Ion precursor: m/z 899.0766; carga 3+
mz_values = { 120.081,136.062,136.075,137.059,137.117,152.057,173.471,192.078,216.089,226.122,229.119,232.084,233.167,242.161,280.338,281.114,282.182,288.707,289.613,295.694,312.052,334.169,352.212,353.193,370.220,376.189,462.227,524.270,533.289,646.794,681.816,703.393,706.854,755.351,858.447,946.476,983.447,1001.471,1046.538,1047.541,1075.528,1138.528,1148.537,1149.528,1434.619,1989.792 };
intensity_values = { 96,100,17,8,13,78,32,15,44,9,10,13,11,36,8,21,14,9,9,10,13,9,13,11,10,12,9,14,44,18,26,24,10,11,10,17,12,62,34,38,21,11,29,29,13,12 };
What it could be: none found
Neutral mass: 2694.208 Da

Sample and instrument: In terms of species, the sample is from Homo sapiens. Note that the instrument was Orbitrap Fusion.